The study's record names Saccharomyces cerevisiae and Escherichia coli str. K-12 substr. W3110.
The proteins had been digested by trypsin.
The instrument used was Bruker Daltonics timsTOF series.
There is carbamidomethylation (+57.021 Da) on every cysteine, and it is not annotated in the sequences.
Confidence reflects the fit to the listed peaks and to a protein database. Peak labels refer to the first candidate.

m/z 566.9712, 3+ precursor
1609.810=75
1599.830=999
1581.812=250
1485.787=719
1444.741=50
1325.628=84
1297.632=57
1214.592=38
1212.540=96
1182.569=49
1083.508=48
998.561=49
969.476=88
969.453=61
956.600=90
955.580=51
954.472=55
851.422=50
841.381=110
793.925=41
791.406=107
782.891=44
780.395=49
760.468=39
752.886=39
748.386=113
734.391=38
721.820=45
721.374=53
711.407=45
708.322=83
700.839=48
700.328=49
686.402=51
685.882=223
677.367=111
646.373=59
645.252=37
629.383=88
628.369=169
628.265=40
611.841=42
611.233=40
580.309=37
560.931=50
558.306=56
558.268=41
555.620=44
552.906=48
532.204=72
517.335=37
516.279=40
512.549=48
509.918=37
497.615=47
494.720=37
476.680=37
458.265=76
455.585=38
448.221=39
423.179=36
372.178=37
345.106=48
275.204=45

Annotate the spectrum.
275.204 -> y2 | 517.335 -> y4 | 646.373 -> y5 | 955.580 -> y8 | 628.369 -> y11^2 | 685.882 -> y12^2 | 1485.787 -> y13 | 1599.830 -> y14 | 841.381 -> b8 | 1182.569 -> b11 | 677.367 -> y12-17^2 | 734.391 -> y13-18^2 | 1581.812 -> y14-18 | 791.406 -> y14-18^2 | 372.178 -> internal LEE

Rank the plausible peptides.
VNDDGSRPVLEELKK
Match confidence: 99%

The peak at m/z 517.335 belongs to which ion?
That peak, m/z 517.335, is y4: the last 4 residues (ELKK), charge 1+.

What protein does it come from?
D-lactate dehydrogenase (ldhA, P52643, Escherichia coli), residues 52 to 66.

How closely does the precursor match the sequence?
A theoretical m/z of 566.9722 puts the error at -1.8 ppm.

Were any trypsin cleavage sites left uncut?
Yes: after K14 (1 in all).